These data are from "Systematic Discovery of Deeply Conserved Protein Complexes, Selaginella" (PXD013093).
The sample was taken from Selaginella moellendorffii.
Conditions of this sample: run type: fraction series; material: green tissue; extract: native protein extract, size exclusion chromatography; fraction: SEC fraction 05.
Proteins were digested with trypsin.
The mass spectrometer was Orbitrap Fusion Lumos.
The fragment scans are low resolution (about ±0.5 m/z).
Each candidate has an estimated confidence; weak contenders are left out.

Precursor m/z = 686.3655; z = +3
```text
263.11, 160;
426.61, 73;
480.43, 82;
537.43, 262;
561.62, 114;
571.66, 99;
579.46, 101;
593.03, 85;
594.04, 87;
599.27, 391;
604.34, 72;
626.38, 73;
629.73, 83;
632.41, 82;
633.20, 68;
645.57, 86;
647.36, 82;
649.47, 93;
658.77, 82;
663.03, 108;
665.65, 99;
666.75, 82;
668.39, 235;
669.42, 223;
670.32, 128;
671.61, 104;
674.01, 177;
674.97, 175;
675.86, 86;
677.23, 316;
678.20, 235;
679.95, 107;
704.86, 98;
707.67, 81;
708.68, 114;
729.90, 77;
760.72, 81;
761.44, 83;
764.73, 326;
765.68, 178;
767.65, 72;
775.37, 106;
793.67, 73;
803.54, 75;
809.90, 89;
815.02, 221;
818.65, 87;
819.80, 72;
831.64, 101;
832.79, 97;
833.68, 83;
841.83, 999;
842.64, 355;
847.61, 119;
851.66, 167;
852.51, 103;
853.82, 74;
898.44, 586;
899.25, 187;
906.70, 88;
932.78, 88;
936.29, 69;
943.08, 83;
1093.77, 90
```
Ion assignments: y4 480.43; y5 +G 537.43; y7 +GI 707.67; y8 +G 764.73; y9 +S 851.66; y9²⁺ 426.61; y16²⁺ 841.83; y16³⁺ 561.62; y17²⁺ +L 898.44; y17³⁺ 599.27; b2 +YV 263.11; b9 1093.77; b11²⁺ +LS 647.36; b13²⁺ +GG 704.86; b17²⁺ 906.70; b6-NH3 671.61; y18³⁺ or y6-H2O 632.41; y8+i 765.68; y9+i 852.51
Best match: YVLPSKEEFLSGGIGPHAR
ID confidence: 99%
Could also be: none
Mods: none
Mass error: +0.2 ppm
Intensity explained: 43%
Backbone bonds with an ion: 10 of 18
Source protein: Glycosyltransferase in CAZY family GT24 (GT24A1, D8T892)
Residues: 1068-1086
Protein's organism: Selaginella moellendorffii
Residues the ladder does not order: Y1-V2, P4-F9, P16-H17, A18-R19